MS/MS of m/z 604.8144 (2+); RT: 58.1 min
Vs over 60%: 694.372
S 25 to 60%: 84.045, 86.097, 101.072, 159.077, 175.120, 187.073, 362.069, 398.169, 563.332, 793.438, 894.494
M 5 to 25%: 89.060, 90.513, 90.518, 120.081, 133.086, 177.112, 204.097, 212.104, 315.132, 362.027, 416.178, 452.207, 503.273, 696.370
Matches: {"DAQTVMGLFAR": "almost certain"}
Mods: none; Matched intensity: 79%; Bond coverage: 6 of 10; Protein's organism: Dictyostelium discoideum; Observed mass: 1207.614 Da
Interpreted peaks: 84.045 [imm Q-NH3] | 86.097 [imm L/I] | 101.072 [imm Q] | 120.081 [imm F] | 159.077 [a2+] | 175.120 [y1+] | 187.073 [b2+] | 315.132 [b3+] | 398.169 [b4-H2O+] | 416.178 [b4+] | 563.332 [y5+] | 694.372 [y6+] | 793.438 [y7+] | 894.494 [y8+]

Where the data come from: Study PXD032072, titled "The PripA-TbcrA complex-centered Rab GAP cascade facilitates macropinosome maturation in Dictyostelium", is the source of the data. Biological source: Dictyostelium discoideum. The peptides result from digestion with trypsin. Mass spectrometer: Q Exactive. Fragmentation method: HCD.